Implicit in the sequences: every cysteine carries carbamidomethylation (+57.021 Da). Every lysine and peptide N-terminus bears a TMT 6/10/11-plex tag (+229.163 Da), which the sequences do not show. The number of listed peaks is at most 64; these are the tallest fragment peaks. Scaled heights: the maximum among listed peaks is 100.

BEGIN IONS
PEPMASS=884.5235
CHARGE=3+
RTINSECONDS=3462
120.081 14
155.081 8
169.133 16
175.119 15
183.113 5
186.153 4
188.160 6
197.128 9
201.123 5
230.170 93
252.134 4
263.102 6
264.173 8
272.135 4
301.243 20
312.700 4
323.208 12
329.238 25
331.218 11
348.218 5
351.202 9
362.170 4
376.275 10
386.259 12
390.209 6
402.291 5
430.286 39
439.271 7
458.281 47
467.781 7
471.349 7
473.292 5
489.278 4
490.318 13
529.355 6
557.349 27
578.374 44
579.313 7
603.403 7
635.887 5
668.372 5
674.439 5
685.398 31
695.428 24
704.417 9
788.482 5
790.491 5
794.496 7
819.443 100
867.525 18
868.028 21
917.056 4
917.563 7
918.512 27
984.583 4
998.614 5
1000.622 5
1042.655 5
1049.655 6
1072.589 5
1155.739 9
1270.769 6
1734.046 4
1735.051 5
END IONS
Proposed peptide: VEVFDVPGPVLDLKPVVTNR
Probability correct: 0.99
Other possibilities: nothing close
Modified residues: only the fixed ones; Chemical formula: C117[13C]8H205N27[15N]2O33; Monoisotopic mass: 2650.5464 Da; Precursor error: +0.9 ppm; Share of listed intensity explained: 80%; Backbone bonds with an ion: 14 of 19; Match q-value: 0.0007; Source protein: Titin (Ttn, A2ASS6); Position in protein: 16980-16999; Species: Mus musculus; Observed mass: 2650.549 Da; Residues whose order the peaks leave open: P7-G8, P9-L11, P15-V16, T18-N19
Fragment assignments: 120.081 is immonium F; 155.081 is internal PG; 169.133 is internal VP-CO; 175.119 is y(1)+; 183.113 is internal VT-H2O; 197.128 is internal VP; 201.123 is internal VT; 230.170 is tag ion; 252.134 is internal PGP; 263.102 is internal FD; 272.135 is y(2)-NH3+; 301.243 is a(1)+; 329.238 is b(1)+; 351.202 is internal VPGP; 362.170 is internal VFD; 390.209 is y(3)+; 430.286 is a(2)+; 458.281 is b(2)+; 471.349 is internal LK; 489.278 is y(4)+; 529.355 is a(3)+; 557.349 is b(3)+; 578.374 is y(8)++; 579.313 is internal PGPVLD; 635.887 is y(9)++; 668.372 is y(6)-NH3+; 685.398 is y(6)+; 704.417 is b(4)+; 790.491 is y(12)++; 819.443 is b(5)+; 867.525 is y(14)++; 868.028 is y(14)++ iso1; 917.056 is y(15)++; 917.563 is y(15)++ iso1; 918.512 is b(6)+; 1042.655 is y(7)+; 1072.589 is b(8)+; 1155.739 is y(8)+; 1270.769 is y(9)+; 1734.046 is y(14)+; 1735.051 is y(14)+ iso1

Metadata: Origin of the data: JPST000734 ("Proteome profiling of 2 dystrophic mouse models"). The sample is from Mus musculus. Recorded for this sample: strain: C57BL/6 background; material: tibialis anterior muscle; health: mixed: healthy and Duchenne muscular dystrophy models; multiplexed genotypes: wild type, mdx, mdx52 (3 mice each); fraction: IEF fraction 56. Digest: trypsin. Fragmentation was carried out by HCD, with Q Exactive as the instrument.